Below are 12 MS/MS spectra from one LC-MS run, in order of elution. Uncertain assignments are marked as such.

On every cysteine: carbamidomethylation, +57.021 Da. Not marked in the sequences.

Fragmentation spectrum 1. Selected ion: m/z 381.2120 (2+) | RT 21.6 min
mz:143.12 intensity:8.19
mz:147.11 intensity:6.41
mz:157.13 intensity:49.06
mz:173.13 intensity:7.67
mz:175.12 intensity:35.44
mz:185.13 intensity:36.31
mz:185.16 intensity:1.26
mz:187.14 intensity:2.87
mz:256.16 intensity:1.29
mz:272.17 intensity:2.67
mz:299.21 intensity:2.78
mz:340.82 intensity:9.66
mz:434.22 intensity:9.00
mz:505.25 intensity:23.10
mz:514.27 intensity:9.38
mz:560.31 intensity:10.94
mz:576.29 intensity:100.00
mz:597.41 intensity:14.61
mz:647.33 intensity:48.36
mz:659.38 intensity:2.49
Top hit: LAAACVR at M+1
Conf.: very high, 99%
PTMs: only the fixed ones; Calculated monoisotopic mass: 759.4061 Da
Explained peaks: 157.13 -> a2, 175.12 -> y1, 185.13 -> b2, 256.16 -> b3, 434.22 -> y3, 505.25 -> y4, 576.29 -> y5, 647.33 -> y6

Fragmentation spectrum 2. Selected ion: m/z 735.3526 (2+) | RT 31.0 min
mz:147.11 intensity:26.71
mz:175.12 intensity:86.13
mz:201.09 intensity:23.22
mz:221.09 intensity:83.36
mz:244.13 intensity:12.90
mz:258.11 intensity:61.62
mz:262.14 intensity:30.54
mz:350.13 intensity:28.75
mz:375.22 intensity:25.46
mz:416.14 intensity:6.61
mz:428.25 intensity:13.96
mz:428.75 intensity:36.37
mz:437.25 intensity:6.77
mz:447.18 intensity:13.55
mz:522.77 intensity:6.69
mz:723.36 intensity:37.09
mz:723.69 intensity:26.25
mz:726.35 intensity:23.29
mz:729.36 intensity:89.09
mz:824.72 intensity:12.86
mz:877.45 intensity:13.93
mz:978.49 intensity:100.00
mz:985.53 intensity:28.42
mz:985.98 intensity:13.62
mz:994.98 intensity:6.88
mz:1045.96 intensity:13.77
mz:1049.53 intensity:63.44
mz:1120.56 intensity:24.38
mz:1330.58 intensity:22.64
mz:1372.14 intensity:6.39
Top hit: YGQ[+0.9840]AATQQM[+15.9949]VLDK
Conf.: high, 90%
PTMs: deamidation on Q3 and oxidation on M9; Calculated monoisotopic mass: 1468.6868 Da
Explained peaks: 147.11 -> y1, 201.09 -> int Q[+0.9840]A, 221.09 -> b2, 244.13 -> y2-18, 258.11 -> int GQ[+0.9840]A, 262.14 -> y2, 350.13 -> b3, 375.22 -> y3, 726.35 -> p-18(2+), 978.49 -> y8, 985.53 -> y9-64, 1049.53 -> y9, 1120.56 -> y10

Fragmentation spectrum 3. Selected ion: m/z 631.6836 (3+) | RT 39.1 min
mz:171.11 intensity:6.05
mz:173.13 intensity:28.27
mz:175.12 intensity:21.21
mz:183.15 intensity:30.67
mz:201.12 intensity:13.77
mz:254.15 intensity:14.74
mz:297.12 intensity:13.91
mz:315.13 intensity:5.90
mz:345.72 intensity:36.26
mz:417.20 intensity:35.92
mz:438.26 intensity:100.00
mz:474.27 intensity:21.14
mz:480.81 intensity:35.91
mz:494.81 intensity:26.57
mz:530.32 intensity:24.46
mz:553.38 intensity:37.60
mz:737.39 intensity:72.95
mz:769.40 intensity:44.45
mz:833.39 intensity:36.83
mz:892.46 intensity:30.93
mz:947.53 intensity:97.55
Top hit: RVAILHAGGLAPGM[+15.9949]NTAAR at M+1
Conf.: low, 45%
Alternative assignments: RVAIIHAGGLAPGM[+15.9949]NTAAR at M+1 - low, 45%; none of these - very low, 10%
These differ only by I and L, which have the same mass.
Explained peaks (top candidate): 171.11 -> int VA, 175.12 -> y1, 345.72 -> b6(2+), 417.20 -> y8(2+), 438.26 -> b9(2+), 494.81 -> b10(2+), 530.32 -> b11(2+), 553.38 -> b5, 769.40 -> y8-64, 833.39 -> y8

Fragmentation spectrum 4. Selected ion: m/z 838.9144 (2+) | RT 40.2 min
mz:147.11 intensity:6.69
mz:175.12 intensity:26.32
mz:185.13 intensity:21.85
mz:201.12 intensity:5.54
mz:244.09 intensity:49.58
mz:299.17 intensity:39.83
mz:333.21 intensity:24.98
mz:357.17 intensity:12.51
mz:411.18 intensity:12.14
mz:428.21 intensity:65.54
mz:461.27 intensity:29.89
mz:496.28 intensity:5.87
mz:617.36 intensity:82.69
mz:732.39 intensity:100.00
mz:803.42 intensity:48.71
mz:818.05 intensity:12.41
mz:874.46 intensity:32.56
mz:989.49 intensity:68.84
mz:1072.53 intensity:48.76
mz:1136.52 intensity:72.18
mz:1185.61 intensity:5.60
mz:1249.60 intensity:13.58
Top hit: LANEIM[+15.9949]DAAN[+0.9840]GVGASVK
Conf.: very high, 99%
PTMs: oxidation on M6 and deamidation on N10; Calculated monoisotopic mass: 1675.8087 Da
Explained peaks: 147.11 -> y1, 185.13 -> b2, 244.09 -> int NE, 299.17 -> b3, 333.21 -> y3, 357.17 -> int NEI, 411.18 -> b4-17, 428.21 -> b4, 461.27 -> y5, 617.36 -> y7, 732.39 -> y8, 803.42 -> y9, 874.46 -> y10, 989.49 -> y11, 1072.53 -> y12-64, 1136.52 -> y12, 1185.61 -> y13-64, 1249.60 -> y13

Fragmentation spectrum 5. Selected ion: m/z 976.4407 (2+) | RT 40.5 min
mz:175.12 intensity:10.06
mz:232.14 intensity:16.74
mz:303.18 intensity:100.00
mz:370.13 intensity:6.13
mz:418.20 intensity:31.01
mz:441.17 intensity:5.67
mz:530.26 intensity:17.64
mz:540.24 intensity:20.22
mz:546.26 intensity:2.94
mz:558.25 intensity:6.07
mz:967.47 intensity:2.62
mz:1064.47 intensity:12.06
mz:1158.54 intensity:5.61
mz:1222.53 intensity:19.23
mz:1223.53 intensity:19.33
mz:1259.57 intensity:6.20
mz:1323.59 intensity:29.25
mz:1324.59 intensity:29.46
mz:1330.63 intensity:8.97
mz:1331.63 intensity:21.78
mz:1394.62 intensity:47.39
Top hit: ASN[+0.9840]AGGVATSALEM[+15.9949]EQN[+0.9840]AGR
Conf.: moderate, 80%
Alternative assignments: none of these - very low, 20%
Explained peaks: 175.12 -> y1, 232.14 -> y2, 303.18 -> y3, 418.20 -> y4, 441.17 -> b6-18, 530.26 -> a7, 540.24 -> b7-18, 546.26 -> y5, 558.25 -> b7, 1064.47 -> y9, 1158.54 -> y11-64, 1222.53 -> y11, 1223.53 -> y11 13C, 1323.59 -> y12, 1324.59 -> y12 13C, 1330.63 -> y13-64, 1394.62 -> y13

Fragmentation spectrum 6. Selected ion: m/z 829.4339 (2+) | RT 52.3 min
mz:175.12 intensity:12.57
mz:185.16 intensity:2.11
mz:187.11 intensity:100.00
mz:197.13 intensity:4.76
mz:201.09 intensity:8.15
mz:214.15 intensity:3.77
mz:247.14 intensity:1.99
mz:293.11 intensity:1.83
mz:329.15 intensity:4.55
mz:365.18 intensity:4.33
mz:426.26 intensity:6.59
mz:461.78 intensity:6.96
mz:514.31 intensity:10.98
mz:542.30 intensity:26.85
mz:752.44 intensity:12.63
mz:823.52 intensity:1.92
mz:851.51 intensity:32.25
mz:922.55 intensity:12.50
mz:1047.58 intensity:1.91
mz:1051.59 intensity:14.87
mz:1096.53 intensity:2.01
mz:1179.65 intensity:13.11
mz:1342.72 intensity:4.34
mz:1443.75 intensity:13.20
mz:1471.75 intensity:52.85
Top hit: RATNVPLVAEQYEPA
Conf.: very high, 99%
PTMs: none; Calculated monoisotopic mass: 1656.8471 Da
Explained peaks: 187.11 -> y2, 197.13 -> int VP, 201.09 -> int AE, 293.11 -> int YE, 329.15 -> int AEQ, 426.26 -> b8(2+), 461.78 -> b9(2+), 514.31 -> a5, 542.30 -> b5, 752.44 -> b7, 823.52 -> a8, 851.51 -> b8, 922.55 -> b9, 1051.59 -> b10, 1179.65 -> b11, 1342.72 -> b12, 1443.75 -> a13, 1471.75 -> b13

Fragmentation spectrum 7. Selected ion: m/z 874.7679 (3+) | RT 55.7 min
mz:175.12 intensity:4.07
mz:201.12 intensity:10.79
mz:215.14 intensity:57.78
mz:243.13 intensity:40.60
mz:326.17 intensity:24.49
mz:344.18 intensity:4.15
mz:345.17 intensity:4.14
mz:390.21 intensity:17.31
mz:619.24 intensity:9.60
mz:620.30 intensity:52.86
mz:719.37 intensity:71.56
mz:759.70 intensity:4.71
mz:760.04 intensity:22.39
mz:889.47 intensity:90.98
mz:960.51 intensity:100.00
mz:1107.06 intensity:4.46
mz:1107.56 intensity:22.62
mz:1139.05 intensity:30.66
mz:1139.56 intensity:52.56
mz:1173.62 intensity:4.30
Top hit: ELTPSM[+15.9949]TADIDKENVAGIVTETGGR at M+2
Conf.: high, 90%
PTMs: oxidation on M6; Calculated monoisotopic mass: 2619.2698 Da
Explained peaks: 175.12 -> y1, 201.12 -> int VT, 215.14 -> a2, 243.13 -> b2, 326.17 -> b3-18, 344.18 -> b3, 390.21 -> y4, 619.24 -> int PSM[+15.9949]TAD, 620.30 -> y6, 719.37 -> y7, 759.70 -> y22(3+), 760.04 -> y22(3+) 13C, 889.47 -> y9, 960.51 -> y10, 1107.06 -> y22-64(2+), 1107.56 -> y22-64(2+) 13C, 1139.05 -> y22(2+), 1139.56 -> y22(2+) 13C, 1173.62 -> y12

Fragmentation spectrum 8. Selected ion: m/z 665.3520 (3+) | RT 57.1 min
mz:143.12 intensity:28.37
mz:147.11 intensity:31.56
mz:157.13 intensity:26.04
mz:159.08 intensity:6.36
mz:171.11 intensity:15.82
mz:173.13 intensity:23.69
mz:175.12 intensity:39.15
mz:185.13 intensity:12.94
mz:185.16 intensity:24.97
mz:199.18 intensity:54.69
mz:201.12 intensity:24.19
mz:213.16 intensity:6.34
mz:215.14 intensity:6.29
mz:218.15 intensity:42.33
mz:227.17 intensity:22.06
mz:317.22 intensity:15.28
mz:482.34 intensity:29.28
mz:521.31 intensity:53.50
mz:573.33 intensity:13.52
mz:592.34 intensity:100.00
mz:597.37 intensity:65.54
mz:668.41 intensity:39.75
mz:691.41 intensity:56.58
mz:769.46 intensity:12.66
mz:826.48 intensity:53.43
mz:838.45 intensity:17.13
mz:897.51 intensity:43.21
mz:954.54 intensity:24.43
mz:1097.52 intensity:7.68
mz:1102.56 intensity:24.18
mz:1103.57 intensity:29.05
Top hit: IRLVN[+0.9840]ATGAGDSM[+15.9949]VAGFVAK
Conf.: very high, 99%
PTMs: deamidation on N5 and oxidation on M13; Calculated monoisotopic mass: 1993.0303 Da
Explained peaks: 143.12 -> int VA-28, 147.11 -> y1, 159.08 -> int TG, 171.11 -> int VA, 185.16 -> int LV-28, 201.12 -> y2-17, 213.16 -> int LV, 218.15 -> y2, 317.22 -> y3, 482.34 -> b4, 521.31 -> y5, 592.34 -> y6, 597.37 -> b5, 668.41 -> b6, 691.41 -> y7, 769.46 -> b7, 826.48 -> b8, 838.45 -> y8, 897.51 -> b9, 954.54 -> b10, 1097.52 -> y11

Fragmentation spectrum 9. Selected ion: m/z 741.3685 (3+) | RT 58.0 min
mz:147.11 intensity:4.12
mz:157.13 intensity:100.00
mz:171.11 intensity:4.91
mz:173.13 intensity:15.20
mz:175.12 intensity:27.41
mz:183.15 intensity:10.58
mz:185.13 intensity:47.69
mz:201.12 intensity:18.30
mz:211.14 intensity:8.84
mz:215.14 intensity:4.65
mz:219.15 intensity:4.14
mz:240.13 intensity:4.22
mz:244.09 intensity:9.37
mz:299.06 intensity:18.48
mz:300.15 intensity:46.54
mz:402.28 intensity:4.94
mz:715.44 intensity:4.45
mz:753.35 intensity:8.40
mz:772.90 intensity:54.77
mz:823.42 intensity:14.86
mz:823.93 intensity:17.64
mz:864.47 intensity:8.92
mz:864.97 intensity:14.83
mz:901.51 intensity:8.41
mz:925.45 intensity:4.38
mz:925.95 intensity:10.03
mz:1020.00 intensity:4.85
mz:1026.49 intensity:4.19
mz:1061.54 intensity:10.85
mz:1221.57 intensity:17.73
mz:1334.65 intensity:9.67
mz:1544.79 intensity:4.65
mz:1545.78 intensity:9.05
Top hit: ALDAGM[+15.9949]TPILCCGEALEVRK at M+2
Conf.: very high, 99%
PTMs: oxidation on M6; Calculated monoisotopic mass: 2219.0748 Da
Explained peaks: 147.11 -> y1, 157.13 -> a2, 183.15 -> int PI-28, 185.13 -> b2, 211.14 -> int PI, 244.09 -> int DAG, 300.15 -> b3, 402.28 -> y3, 715.44 -> y6, 772.90 -> y13(2+), 823.42 -> y14(2+), 823.93 -> y14(2+) 13C, 901.51 -> y8, 925.45 -> y16(2+), 925.95 -> y16(2+) 13C, 1061.54 -> y9, 1221.57 -> y10, 1334.65 -> y11, 1544.79 -> y13

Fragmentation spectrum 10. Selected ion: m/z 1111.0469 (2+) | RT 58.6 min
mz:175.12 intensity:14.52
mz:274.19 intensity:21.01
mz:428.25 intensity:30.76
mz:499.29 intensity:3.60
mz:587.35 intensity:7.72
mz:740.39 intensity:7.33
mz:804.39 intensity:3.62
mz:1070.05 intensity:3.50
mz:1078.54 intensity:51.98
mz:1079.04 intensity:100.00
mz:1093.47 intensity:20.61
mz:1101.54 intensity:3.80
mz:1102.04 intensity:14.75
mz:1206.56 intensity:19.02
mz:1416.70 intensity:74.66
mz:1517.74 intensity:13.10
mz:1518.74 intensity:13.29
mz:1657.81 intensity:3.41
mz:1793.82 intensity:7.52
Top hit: KALDAGM[+15.9949]TPILCCGEALEVR at M+1
Conf.: high, 90%
PTMs: oxidation on M7; Calculated monoisotopic mass: 2219.0748 Da
Explained peaks: 175.12 -> y1, 274.19 -> y2, 428.25 -> b4, 499.29 -> b5, 587.35 -> y5, 740.39 -> b8-64, 804.39 -> b8, 1078.54 -> p-64(2+), 1079.04 -> p-64(2+) 13C, 1093.47 -> y9, 1101.54 -> p-18(2+), 1102.04 -> p-18(2+) 13C, 1206.56 -> y10, 1416.70 -> y12, 1517.74 -> y13, 1518.74 -> y13 13C, 1657.81 -> y15-64

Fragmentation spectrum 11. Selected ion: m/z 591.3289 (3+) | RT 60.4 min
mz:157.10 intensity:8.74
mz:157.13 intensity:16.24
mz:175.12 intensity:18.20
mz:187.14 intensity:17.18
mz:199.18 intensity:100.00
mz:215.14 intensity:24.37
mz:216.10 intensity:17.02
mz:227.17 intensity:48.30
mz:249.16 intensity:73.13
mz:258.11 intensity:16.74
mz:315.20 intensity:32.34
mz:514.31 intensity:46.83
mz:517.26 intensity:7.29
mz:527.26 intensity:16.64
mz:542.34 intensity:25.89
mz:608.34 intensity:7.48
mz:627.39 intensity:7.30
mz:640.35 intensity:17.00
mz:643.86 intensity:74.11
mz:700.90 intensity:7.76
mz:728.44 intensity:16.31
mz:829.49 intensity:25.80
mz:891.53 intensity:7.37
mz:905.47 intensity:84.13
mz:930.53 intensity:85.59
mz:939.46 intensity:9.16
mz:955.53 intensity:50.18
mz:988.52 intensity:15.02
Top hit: GVNTLADAVTTTLGPKGR at M+1
Conf.: high, 95%
PTMs: none; Calculated monoisotopic mass: 1769.9636 Da
Explained peaks: 157.10 -> b2, 175.12 -> y1, 258.11 -> int ADA, 514.31 -> y5, 608.34 -> y12(2+), 627.39 -> y6, 643.86 -> y13(2+), 728.44 -> y7, 829.49 -> y8, 930.53 -> y9

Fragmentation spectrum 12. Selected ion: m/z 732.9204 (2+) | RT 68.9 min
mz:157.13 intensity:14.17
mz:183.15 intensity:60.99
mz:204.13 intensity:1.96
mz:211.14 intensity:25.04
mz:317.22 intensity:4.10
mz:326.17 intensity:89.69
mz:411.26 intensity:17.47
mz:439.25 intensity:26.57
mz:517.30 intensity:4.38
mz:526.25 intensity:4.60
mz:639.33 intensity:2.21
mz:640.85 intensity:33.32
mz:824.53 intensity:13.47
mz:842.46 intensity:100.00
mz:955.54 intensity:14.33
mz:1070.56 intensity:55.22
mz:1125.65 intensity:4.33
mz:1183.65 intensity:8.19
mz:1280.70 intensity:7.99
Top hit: ALPLDIPVEAELGK
Conf.: very high, 99%
PTMs: none; Calculated monoisotopic mass: 1463.8235 Da
Explained peaks: 157.13 -> a2, 183.15 -> int LP-28, 204.13 -> y2, 211.14 -> int LP, 317.22 -> y3, 326.17 -> int PLD, 439.25 -> int LPLD, 517.30 -> y5, 526.25 -> int PVEAE, 639.33 -> int PVEAEL, 640.85 -> y12(2+), 842.46 -> y8, 955.54 -> y9, 1070.56 -> y10, 1183.65 -> y11, 1280.70 -> y12

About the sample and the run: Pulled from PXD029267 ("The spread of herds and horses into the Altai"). Sample conditions: organism: Homo sapiens; material: dental calculus (ancient). Proteolysis: trypsin. MS used: Q Exactive HF.